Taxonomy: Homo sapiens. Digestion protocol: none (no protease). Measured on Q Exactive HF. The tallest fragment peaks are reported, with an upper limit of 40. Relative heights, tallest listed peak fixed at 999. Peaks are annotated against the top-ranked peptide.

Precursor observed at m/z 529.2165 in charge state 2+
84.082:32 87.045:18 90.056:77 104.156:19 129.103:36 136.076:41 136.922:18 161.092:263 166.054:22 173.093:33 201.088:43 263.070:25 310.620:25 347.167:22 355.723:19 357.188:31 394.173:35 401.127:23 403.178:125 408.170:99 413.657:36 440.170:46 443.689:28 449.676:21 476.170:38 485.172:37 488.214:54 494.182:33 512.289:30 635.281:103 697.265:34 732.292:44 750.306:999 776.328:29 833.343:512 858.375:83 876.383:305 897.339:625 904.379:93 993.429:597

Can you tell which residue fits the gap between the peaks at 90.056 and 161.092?
Difference 71.036, in line with alanine (A) (residue mass 71.037).

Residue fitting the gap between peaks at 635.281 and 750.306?
A residue mass of 115.027, that of aspartate (D), matches the observed gap of 115.025.

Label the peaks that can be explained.
90.056 [y1 +A], 161.092 [y2 +A], 201.088 [b2 +AE], 357.188 [b3 +R], 635.281 [b5 +YD], 750.306 [b6 +D], 897.339 [b7 +M[Oxidation]], 732.292 [b6-18], 833.343 [b7-64], 440.170 [b7-18^2], 904.379 [b8-64], 173.093 [a2], 263.070 [internal DM[Oxidation]], 136.076 [imm. Y]

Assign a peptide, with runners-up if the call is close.
AERYDDM[Oxidation]AA - secure, 99%

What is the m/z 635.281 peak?
The peak at m/z 635.281 is b5: the first 5 residues (AERYD), charge 1+.